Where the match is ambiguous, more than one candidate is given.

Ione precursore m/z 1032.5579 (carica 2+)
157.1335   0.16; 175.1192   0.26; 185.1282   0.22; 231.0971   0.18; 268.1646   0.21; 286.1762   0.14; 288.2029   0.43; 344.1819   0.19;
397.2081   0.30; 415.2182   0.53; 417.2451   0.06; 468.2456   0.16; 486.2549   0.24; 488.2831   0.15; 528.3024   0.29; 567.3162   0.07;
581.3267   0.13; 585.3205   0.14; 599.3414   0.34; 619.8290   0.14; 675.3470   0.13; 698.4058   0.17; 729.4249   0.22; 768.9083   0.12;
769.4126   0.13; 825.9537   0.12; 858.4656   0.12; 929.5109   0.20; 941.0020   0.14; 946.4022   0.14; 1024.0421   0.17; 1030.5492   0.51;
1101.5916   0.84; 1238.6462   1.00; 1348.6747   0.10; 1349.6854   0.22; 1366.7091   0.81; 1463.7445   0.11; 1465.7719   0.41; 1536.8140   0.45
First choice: AITELAVQHATAEQLAELR
P(correct): 99%
Not ruled out: n/a
Modified residues: none; Elemental formula: C89H150N26O30; Share of listed intensity explained: 90%; Bonds covered: 17 of 18; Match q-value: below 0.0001; Observed mass: 2063.101 Da; Order not shown by the fragments: A1-I2
Ions assigned:
157.1335 a2
175.1192 y1
185.1282 b2
231.0971 TE internal
268.1646 b3-18
286.1762 b3
288.2029 y2
344.1819 ITE internal
397.2081 b4-18
415.2182 b4
417.2451 y3
488.2831 y4
528.3024 b5
581.3267 b6-18
599.3414 b6
619.8290 y11^2
675.3470 y12-17^2
698.4058 b7
729.4249 y6
768.9083 y14^2
769.4126 y14^2 13C
858.4656 y7
929.5109 y8
1024.0421 precursor-17^2
1030.5492 y9
1101.5916 y10
1238.6462 y11
1349.6854 y12-17
1366.7091 y12
1463.7445 b14
1465.7719 y13
1536.8140 y14

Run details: Proteins were cut into peptides with trypsin. Measured on Q Exactive.